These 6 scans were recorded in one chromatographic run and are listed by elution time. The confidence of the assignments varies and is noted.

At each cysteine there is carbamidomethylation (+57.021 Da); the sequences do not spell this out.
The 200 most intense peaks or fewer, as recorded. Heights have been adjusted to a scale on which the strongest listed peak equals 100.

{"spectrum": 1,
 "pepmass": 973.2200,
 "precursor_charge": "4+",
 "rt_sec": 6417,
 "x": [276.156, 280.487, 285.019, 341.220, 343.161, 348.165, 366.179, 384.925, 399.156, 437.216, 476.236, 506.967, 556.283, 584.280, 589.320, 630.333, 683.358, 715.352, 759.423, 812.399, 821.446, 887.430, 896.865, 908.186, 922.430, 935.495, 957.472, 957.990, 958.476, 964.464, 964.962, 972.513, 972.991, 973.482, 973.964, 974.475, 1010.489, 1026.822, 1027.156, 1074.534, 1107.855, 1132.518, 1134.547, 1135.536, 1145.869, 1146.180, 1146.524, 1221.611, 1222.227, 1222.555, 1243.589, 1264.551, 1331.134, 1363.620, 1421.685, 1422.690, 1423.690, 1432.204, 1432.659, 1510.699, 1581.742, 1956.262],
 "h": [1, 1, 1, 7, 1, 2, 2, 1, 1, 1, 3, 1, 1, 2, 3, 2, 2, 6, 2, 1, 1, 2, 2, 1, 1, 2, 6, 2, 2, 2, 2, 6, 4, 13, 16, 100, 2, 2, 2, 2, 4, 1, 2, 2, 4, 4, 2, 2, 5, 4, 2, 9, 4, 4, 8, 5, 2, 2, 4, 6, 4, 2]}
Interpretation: IINLDNESQTTSSSNNEKPGEQEKEEDIAVLAEEK isolated at M+1
Conf.: 45%
Other candidates: IINLDN(deam)ESQTTSSSNNEKPGEQEKEEDIAVLAEEK - 10%; IINLDNESQTTSSSNN(deam)EKPGEQEKEEDIAVLAEEK - 10%; IINLDNESQTTSSSN(deam)NEKPGEQEKEEDIAVLAEEK - 10%
What each peak is (top candidate): 341.220 [b3]; 957.472 [y17++]; 1145.869 [y31+++]; 589.320 [y5]; 476.236 [y4]; 1134.547 [y20-NH3++]; 759.423 [y7]; 1243.589 [y22++]; 887.430 [y24+++]; 1010.489 [b9-NH3]; 812.399 [b7]; 276.156 [y2]; 343.161 [internal NLD]

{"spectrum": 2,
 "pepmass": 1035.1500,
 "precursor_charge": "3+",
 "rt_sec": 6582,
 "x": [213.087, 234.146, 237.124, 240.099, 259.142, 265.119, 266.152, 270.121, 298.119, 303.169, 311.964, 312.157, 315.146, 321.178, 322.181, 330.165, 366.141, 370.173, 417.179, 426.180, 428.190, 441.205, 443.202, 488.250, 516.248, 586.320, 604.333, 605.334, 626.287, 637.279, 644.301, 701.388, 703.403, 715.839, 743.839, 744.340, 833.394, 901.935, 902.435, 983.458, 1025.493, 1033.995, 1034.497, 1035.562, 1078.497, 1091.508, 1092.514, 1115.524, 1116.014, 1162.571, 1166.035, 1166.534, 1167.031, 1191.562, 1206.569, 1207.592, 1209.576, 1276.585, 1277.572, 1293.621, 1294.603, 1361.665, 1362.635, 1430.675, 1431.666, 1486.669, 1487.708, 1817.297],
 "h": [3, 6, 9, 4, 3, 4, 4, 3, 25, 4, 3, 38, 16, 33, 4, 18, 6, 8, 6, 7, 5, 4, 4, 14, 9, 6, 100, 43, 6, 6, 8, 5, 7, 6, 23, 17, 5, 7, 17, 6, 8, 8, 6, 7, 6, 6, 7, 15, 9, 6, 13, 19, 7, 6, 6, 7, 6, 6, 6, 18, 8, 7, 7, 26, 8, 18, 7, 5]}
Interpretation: VTEWQQTYTYDSGIHSGANTCVPSVSSK isolated at M+1
Conf.: 90%
Mods: only the fixed ones; Monoisotopic mass: 3101.4036 Da; Intensity explained: 63%; Protein: Junction plakoglobin (JUP, P14923); Species: Homo sapiens; Residues the ladder does not order: V1-E3, Y8-T9, D11-I14, G17-C21, P23-V25, S27-K28
What each peak is: 604.333 [y6]; 605.334 [y6 iso1]; 312.157 [b3-H2O]; 321.178 [y3]; 1430.675 [y14]; 1166.534 [y22++ iso1]; 1293.621 [y13]; 330.165 [b3]; 902.435 [y18++ iso1]; 315.146 [internal WQ]; 1115.524 [y21++]; 488.250 [a4]; 1166.035 [y22++]; 237.124 [internal TY-CO]; 516.248 [b4]; 644.301 [b5]; 1431.666 [y14 iso1]; 703.403 [y7]; 901.935 [y18++]; 1167.031 [y22++ iso2]; 715.839 [y14++]; 1276.585 [y13-NH3]; 586.320 [y6-H2O]; 417.179 [internal TEW]; 234.146 [y2]; 983.458 [y19++]; 1206.569 [y12]; 322.181 [y3 iso1]; 265.119 [internal TY]; 303.169 [y3-H2O]

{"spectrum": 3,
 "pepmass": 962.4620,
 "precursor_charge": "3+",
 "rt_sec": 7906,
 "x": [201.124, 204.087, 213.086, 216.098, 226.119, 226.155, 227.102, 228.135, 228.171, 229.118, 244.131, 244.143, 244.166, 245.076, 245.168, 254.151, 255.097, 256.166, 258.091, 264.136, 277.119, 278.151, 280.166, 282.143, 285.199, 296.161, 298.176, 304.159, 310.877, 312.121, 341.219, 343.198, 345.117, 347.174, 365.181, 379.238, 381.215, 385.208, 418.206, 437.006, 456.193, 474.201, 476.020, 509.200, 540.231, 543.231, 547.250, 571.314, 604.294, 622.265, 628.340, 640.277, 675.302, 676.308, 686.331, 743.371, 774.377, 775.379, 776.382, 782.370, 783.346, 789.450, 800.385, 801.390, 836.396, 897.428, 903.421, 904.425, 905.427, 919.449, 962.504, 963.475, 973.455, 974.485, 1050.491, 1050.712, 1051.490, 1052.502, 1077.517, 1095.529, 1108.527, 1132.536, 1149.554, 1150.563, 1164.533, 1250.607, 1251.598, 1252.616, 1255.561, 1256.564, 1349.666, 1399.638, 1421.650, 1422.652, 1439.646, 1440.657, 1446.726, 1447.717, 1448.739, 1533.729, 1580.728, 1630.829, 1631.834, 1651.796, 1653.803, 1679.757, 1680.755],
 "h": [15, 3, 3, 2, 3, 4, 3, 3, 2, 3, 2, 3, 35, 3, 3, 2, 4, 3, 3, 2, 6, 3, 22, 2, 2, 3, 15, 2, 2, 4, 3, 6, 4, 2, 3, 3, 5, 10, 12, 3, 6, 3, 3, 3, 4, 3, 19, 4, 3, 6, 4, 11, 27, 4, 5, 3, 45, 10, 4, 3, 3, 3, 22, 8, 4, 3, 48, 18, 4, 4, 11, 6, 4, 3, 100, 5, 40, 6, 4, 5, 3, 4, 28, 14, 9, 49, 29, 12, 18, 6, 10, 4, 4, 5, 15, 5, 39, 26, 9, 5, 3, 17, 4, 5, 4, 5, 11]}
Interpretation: VKDIN(deam)DNPPTCPSPVTVFEVQENER
Conf.: 98%
Mods: deamidation on N5; Monoisotopic mass: 2884.3549 Da; Intensity explained: 74%; Protein: Cadherin-17 (CDH17, Q12864); Species: Homo sapiens; Residues the ladder does not order: V1-K2, I4-N5, P9-T10, E24-R25
What each peak is: 1050.491 [y8]; 1250.607 [y10]; 903.421 [y7]; 774.377 [y6]; 1051.490 [y8 iso1]; 1446.726 [y12]; 1149.554 [y9]; 675.302 [y5]; 1447.717 [y12 iso1]; 800.385 [b7]; 280.166 [internal PVT-H2O]; 547.250 [y4]; 904.425 [y7 iso1]; 1255.561 [b11]; 1630.829 [y14]; 1439.646 [b13]; 298.176 [internal PVT]; 201.124 [internal VT]; 1150.563 [y9 iso1]; 418.206 [y3]; 640.277 [internal PPTCPS]; 775.379 [y6 iso1]; 385.208 [internal SPVT]; 1349.666 [y11]; 801.390 [b7 iso1]; 1052.502 [y8 iso2]; 277.119 [internal FE]; 456.193 [internal PPTC]; 1256.564 [b11 iso1]; 343.198 [b3]; 1440.657 [b13 iso1]; 1095.529 [b10]; 1422.652 [b13-H2O iso1]; 1533.729 [y13]; 381.215 [internal PSPV]; 686.331 [b6]; 1077.517 [b10-H2O]; 1421.650 [b13-H2O]; 1132.536 [y9-NH3]; 905.427 [y7 iso2]; 676.308 [y5 iso1]; 1631.834 [y14 iso1]; 571.314 [b5]; 776.382 [y6 iso2]; 229.118 [internal DI]; 897.428 [b8]; 278.151 [internal PPT-H2O]; 783.346 [b7-NH3]; 782.370 [b7-H2O]; 228.135 [internal VQ]; 296.161 [internal PPT]; 258.091 [internal CP]; 304.159 [y2]; 264.136 [internal PSP-H2O]; 228.171 [b2]; 282.143 [internal PSP]; 244.131 [internal KD]

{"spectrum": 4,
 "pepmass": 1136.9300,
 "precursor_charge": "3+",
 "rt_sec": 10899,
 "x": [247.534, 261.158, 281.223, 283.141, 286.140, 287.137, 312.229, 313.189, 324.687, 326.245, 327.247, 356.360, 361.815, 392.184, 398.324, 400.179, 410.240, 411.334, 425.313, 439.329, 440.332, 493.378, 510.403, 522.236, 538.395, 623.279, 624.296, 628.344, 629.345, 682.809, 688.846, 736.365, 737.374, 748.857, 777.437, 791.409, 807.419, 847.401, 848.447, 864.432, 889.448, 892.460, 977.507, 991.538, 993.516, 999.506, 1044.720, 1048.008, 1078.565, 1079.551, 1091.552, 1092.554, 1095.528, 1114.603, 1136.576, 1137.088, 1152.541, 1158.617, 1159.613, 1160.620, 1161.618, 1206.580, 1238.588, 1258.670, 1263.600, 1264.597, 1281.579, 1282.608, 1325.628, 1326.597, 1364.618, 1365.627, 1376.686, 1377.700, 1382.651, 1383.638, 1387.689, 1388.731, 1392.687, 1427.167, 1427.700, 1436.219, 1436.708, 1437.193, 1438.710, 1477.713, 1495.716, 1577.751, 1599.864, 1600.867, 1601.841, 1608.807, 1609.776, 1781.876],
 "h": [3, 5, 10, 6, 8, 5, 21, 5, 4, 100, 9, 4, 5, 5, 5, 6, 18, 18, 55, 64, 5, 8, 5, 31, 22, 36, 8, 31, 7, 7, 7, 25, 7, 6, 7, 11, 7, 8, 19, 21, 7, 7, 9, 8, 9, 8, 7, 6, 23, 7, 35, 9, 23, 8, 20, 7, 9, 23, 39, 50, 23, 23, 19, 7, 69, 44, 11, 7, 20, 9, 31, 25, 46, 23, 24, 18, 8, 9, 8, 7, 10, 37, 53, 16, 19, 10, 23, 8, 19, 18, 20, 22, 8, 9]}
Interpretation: LLVLVPPSKPECGIEGETIIGN(deam)NIQLTCQSK
Conf.: 85%
Mods: deamidation on N22; Monoisotopic mass: 3407.7680 Da; Intensity explained: 50%; Protein: Cell surface A33 antigen (GPA33, Q99795); Species: Homo sapiens; Residues the ladder does not order: L1-V3, P7-I19, C28-K31
What each peak is: 326.245 [b3]; 1263.600 [y11]; 439.329 [b4]; 425.313 [internal LVLV]; 1376.686 [y12]; 1264.597 [y11 iso1]; 1159.613 [b22++]; 1436.219 [y26++]; 623.279 [y5]; 1091.552 [y9]; 522.236 [y4]; 736.365 [y6]; 1377.700 [y12 iso1]; 1206.580 [y10]; 538.395 [b5]; 864.432 [y7]; 312.229 [internal VLV]; 411.334 [a4]; 410.240 [internal PPSK]; 1427.700 [y26-NH3++]; 977.507 [y8]; 327.247 [b3 iso1]; 1092.554 [y9 iso1]; 847.401 [y7-NH3]; 286.140 [internal IGN(deam)]; 1387.689 [y25++]; 688.846 [y12++]; 737.374 [y6 iso1]; 440.332 [b4 iso1]; 510.403 [a5]; 313.189 [internal PSK]

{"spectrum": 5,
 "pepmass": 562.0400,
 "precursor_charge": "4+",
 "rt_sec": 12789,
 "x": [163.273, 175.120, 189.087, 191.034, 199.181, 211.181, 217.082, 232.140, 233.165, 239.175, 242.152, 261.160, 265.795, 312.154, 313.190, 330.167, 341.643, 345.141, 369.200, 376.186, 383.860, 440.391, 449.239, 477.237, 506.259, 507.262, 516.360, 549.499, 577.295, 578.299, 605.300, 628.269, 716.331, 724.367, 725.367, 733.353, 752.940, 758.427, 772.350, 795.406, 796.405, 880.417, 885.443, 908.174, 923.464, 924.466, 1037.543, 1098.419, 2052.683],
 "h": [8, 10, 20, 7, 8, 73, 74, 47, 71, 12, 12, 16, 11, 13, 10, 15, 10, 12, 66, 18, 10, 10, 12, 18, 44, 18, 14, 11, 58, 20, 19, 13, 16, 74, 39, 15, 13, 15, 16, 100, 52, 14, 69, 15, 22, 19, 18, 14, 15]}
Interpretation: LFDTQQFLSELQAFAHHGR
Conf.: 90%
Mods: none; Monoisotopic mass: 2244.1076 Da; Intensity explained: 72%; Protein: Interferon regulatory factor 4 (IRF4, Q15306); Species: Homo sapiens; Residues the ladder does not order: L1-F2, L8-L11
What each peak is: 795.406 [y7]; 724.367 [y6]; 217.082 [internal DT]; 233.165 [a2]; 369.200 [y3]; 577.295 [y5]; 796.405 [y7 iso1]; 232.140 [y2]; 506.259 [y4]; 725.367 [y6 iso1]; 923.464 [y8]; 189.087 [internal DT-CO]; 578.299 [y5 iso1]; 605.300 [b5]; 924.466 [y8 iso1]; 477.237 [b4]; 376.186 [b3]; 507.262 [y4 iso1]; 716.331 [b6-NH3]; 261.160 [b2]; 330.167 [internal LSE]; 733.353 [b6]; 880.417 [b7]; 312.154 [internal LSE-H2O]; 449.239 [a4]; 242.152 [internal LQ]; 345.141 [internal DTQ]; 313.190 [internal LQA]; 175.120 [y1]

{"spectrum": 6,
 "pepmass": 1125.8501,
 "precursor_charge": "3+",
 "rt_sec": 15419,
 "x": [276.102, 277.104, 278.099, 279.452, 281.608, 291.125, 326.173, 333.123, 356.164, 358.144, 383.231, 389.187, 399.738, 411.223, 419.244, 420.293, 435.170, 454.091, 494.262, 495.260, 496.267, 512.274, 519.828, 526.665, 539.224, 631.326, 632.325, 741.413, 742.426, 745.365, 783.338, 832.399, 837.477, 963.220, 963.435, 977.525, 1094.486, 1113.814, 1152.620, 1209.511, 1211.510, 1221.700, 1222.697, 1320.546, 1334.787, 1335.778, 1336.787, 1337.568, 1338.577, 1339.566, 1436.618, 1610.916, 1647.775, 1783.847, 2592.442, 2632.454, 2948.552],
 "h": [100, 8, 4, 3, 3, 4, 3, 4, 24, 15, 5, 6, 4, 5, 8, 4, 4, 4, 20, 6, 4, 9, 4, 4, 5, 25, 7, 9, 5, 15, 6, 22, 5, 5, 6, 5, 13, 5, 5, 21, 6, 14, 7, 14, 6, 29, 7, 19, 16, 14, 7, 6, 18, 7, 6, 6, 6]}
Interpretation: (pyro)-QLMSNPEMLSQIMENPLVQDMMSNPDLMR
Conf.: 90%
Mods: cyclisation to pyroglutamate on the N-terminus; Monoisotopic mass: 3374.5147 Da; Intensity explained: 38%; Protein: Ubiquilin-4 (UBQLN4, Q9NRR5); Species: Homo sapiens; Residues the ladder does not order: Q1-M3, S4-E7, M8-L17, P25-D26, L27-R29
What each peak is: 631.326 [y5]; 356.164 [b3]; 832.399 [y7]; 1209.511 [y10]; 1337.568 [y11]; 1338.577 [y11 iso1]; 745.365 [y6]; 358.144 [internal PEM]; 1320.546 [y11-NH3]; 1094.486 [y9]; 419.244 [y3]; 1436.618 [y12]; 632.325 [y5 iso1]; 783.338 [b7]; 963.435 [y8]; 539.224 [b5-H2O]; 333.123 [internal MSN]; 326.173 [internal PDL]

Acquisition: This one is from Homo sapiens. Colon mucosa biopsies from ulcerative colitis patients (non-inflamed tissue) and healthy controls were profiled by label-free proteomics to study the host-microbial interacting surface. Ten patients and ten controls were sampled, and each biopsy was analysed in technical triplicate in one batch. Recorded for this sample: material: colon mucosa biopsy (sigmoid); clinical group: ulcerative colitis (non-inflamed tissue); method: nanoLC C18, Q Exactive Plus, positive DDA, label-free. Digestion protease: trypsin. For these spectra the fragmentation method was HCD.